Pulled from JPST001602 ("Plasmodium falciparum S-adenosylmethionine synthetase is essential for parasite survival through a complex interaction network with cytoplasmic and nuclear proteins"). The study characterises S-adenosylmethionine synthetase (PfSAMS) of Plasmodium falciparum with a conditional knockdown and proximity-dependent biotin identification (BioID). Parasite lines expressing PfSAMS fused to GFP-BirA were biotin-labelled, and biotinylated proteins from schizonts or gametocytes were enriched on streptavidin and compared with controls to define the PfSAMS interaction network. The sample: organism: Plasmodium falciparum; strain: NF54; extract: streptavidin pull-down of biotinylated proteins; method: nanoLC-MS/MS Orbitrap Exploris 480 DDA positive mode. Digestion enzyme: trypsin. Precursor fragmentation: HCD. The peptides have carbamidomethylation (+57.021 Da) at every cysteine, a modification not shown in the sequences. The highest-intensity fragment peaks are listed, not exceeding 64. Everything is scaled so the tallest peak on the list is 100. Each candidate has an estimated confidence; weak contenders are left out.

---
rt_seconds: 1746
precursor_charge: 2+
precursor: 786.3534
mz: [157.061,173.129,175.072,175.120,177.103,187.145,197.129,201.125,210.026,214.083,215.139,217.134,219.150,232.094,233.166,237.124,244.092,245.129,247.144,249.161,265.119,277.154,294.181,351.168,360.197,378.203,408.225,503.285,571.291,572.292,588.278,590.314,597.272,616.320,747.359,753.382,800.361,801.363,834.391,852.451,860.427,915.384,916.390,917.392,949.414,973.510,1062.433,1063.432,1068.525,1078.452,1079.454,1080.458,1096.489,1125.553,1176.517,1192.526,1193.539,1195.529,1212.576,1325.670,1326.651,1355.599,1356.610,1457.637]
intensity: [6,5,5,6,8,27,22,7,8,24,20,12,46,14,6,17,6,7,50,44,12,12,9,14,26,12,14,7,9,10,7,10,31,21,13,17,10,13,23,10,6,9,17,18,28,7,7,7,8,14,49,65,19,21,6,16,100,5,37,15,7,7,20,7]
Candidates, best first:
- SSGFPFDSMGGQQAR | confident
Modified residues: none | Precursor error: +5.6 ppm | Bond coverage: 9 of 14 | Neutral mass: 1570.692 Da | Order not shown by the fragments: G10-A14
Interpreted peaks: 1193.539 -> y_11, 1080.458 -> y_10-NH3 M+1, 1079.454 -> y_10-NH3, 597.272 -> y_11(2+), 949.414 -> y_9, 214.083 -> b_3-H2O, 834.391 -> y_8, 616.320 -> y_6, 1096.489 -> y_10, 232.094 -> b_3, 747.359 -> y_7, 175.120 -> y_1, 1176.517 -> y_11-NH3, 157.061 -> b_2-H2O, 175.072 -> b_2